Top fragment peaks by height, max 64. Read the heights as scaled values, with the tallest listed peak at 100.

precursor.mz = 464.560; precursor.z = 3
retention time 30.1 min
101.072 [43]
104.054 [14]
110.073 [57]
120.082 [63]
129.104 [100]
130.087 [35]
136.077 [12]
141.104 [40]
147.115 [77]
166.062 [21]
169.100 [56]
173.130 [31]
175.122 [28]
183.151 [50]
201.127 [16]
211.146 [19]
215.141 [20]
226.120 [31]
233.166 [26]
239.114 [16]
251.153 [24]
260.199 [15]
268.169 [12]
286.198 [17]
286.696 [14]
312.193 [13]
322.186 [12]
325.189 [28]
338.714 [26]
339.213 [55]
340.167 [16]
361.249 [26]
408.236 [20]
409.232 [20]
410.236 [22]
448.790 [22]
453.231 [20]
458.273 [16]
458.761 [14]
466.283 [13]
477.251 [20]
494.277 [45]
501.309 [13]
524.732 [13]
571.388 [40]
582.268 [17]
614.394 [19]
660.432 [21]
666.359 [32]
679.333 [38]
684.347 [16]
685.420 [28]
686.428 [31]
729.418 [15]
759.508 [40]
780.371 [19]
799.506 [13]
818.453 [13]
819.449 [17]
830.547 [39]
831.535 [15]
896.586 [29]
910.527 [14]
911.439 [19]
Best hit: LETHMTPEMFR (prob. 99%)
Mods: none | Elemental formula: C60H94N16O18S2 | Calculated mass: 1390.6373 Da | Bond coverage: 7 of 10 | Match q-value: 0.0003 | Protein match: ATP-dependent RNA helicase A (DHX9, Q08211) | Measured neutral mass: 1390.658 Da | Residues the ladder does not order: L1-T3, H4-M5
Fragment annotation: M immonium = 104.054 | H immonium = 110.073 | F immonium = 120.082 | y1+ = 175.122 | a2+ = 215.141 | y2+ = 322.186 | y5++ = 340.167 | y3+ = 453.231 | y8++ = 524.732 | y4+ = 582.268 | y5+ = 679.333 | y6+ = 780.371

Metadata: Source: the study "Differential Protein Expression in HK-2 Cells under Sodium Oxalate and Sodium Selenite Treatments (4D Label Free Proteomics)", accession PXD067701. The sample was sourced from Homo sapiens. Conditions of this sample: strain: HK-2; material: cells. The sample was digested using trypsin. Spectra were acquired by HCD fragmentation; the instrument was Q Exactive.